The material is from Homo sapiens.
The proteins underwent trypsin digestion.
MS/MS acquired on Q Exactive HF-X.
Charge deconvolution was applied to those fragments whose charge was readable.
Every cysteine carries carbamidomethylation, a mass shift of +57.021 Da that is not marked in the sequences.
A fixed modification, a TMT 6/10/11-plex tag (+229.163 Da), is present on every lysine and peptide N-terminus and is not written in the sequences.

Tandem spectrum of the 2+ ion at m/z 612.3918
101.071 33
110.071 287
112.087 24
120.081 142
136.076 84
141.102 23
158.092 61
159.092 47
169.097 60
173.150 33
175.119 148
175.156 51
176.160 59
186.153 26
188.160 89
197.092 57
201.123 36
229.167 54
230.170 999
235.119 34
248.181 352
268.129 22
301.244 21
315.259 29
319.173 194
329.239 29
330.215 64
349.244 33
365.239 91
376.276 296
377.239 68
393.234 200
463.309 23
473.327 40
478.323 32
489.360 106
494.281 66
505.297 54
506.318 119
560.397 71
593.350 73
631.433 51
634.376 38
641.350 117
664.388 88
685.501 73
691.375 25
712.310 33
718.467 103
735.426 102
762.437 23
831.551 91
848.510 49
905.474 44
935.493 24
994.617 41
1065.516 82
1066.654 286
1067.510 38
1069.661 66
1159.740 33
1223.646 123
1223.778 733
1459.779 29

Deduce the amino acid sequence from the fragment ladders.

The precursor's neutral mass is 1222.769 Da, given m/z 612.3918 and charge 2+.

y series (read from the C-terminus; start 19.018, water plus a proton):
y1 376.276: +357.258 = K(+229.16)
y2 489.360: +113.084 = L/I
y3 560.397: +71.037 = A
y4 631.433: +71.036 = A
y5 718.467: +87.034 = S
y6 831.551: +113.084 = L/I
Whole peptide (MH+) minus the last y ion: 392.23 = Y with the terminal +229.16

b fragments, read from the N-terminus, starting with one proton (1.007):
b1 393.234: +392.227 = Y with the terminal +229.16
b2 506.318: +113.084 = L/I
b3 593.350: +87.032 = S
b4 664.388: +71.038 = A
b5 735.426: +71.038 = A
b6 848.510: +113.084 = L/I
MH+ - H2O - last b ion: 357.26 = K(+229.16)

Sequence matched: YLSAALK (theoretical mass 1222.769 Da). Caveat: nothing in these steps tells L from I.

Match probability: 0.99
Labelled peaks: 136.076 (Imm-Y); 230.170 (whole tag); 365.239 (a1); 376.276 (y1); 393.234 (b1); 478.323 (a2); 489.360 (y2); 506.318 (b2); 560.397 (y3); 593.350 (b3); 631.433 (y4); 664.388 (b4); 718.467 (y5); 735.426 (b5); 831.551 (y6); 848.510 (b6); 1223.778 (p)